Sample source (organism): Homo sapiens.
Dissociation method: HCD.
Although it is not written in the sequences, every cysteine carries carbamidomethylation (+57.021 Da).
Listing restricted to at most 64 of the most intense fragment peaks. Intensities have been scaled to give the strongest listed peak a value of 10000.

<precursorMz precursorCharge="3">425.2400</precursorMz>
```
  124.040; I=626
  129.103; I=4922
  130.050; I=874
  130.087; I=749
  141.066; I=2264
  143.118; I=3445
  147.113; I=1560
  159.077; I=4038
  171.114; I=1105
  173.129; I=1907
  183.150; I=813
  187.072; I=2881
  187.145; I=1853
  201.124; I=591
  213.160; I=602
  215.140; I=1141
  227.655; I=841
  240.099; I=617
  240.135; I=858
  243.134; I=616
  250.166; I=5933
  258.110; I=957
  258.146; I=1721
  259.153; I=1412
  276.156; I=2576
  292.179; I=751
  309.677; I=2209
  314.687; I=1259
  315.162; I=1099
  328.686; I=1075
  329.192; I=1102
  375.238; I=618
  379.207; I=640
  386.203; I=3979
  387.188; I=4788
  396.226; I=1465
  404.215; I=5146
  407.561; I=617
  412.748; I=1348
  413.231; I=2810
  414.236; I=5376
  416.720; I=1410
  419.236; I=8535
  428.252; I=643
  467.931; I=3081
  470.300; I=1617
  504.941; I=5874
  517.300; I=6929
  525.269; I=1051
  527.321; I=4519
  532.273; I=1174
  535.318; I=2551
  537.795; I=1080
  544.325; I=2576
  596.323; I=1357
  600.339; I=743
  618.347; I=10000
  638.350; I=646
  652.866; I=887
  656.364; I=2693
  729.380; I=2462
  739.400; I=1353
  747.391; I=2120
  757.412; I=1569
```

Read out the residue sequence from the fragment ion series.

Precursor record: m/z 425.2400 | charge 3+ | neutral mass 1272.698 Da.

Take water plus a proton (19.018) as the start and read the y series from the C-terminus:
y1 147.113: +128.095 = K
y2 276.156: +129.043 = E
y3 404.215: +128.059 = Q
y4 517.300: +113.085 = L/I
y5 618.347: +101.047 = T
y6 747.391: +129.044 = E
From the final y ion to the full peptide (MH+): 526.31 = residues left unassigned

b series | from N-terminus | start H+ (1.007):
b? 187.072: +186.065 = a gap that fits W, or A + D, or E + G (order open)
b? 414.236: +227.164 = a gap that fits K + V (order open)
b? 527.321: +113.085 = L/I
b? 656.364: +129.043 = E
b? 757.412: +101.048 = T

These steps get as far as {186.065}{227.164}LETLQEK, leaving the gaps open. Each L may be isoleucine.

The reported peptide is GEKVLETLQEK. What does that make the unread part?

186.065 = GE (calculated 186.064)
227.164 = KV (calculated 227.163)
Peptide mass: 1272.693 Da (calculated).

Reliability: 99%
What each peak is: {"129.103": "y1-H2O", "130.087": "y1-NH3", "147.113": "y1", "159.077": "a2", "187.072": "b2", "187.145": "TL-CO internal", "213.160": "VL internal", "215.140": "TL internal", "240.099": "QE-H2O internal", "243.134": "LE internal", "258.110": "QE internal", "258.146": "y2-H2O", "259.153": "y4²⁺", "276.156": "y2", "309.677": "y5²⁺", "328.686": "b6²⁺", "379.207": "b7²⁺", "386.203": "y3-H2O", "387.188": "y3-NH3", "396.226": "b4-H2O", "404.215": "y3", "414.236": "b4", "419.236": "prec-H2O³⁺", "470.300": "EKVL internal", "517.300": "y4", "527.321": "b5", "535.318": "y9-H2O²⁺", "544.325": "y9²⁺", "600.339": "y5-H2O", "618.347": "y5", "638.350": "b6-H2O", "656.364": "b6", "729.380": "y6-H2O", "739.400": "b7-H2O", "747.391": "y6", "757.412": "b7"}